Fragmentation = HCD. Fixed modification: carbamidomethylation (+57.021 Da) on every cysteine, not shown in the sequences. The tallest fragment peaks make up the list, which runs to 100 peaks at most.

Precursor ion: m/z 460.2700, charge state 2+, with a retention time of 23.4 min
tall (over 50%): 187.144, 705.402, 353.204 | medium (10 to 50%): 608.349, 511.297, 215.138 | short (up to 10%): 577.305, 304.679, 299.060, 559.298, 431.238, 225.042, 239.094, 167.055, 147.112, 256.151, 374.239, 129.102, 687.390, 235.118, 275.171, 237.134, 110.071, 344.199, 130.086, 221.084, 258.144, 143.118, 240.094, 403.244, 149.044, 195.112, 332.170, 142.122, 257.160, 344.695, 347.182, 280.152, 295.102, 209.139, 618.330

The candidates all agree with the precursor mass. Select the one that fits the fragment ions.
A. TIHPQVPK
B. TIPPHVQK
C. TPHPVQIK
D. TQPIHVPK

Option B. Ion matches (b and y): 5 for A, 10 for B, 1 for C and 2 for D.

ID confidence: very strong, 99%
Ions assigned: 147.11 = y1 +K, 275.17 = y2 +Q, 374.24 = y3 +V, 511.30 = y4 +H, 256.15 = y4^2, 608.35 = y5 +P, 304.68 = y5^2, 705.40 = y6 +P, 353.20 = y6^2, 215.14 = b2 +TI, 129.10 = y1-18, 130.09 = y1-17, 257.16 = y2-18, 258.14 = y2-17, 344.70 = y6-17^2, 187.14 = a2, 195.11 = PP internal, 209.14 = HV-28 internal, 235.12 = PH internal, 237.13 = HV internal, 332.17 = PPH internal, 431.24 = PPHV internal, 559.30 = PPHVQ internal, 110.07 = H immonium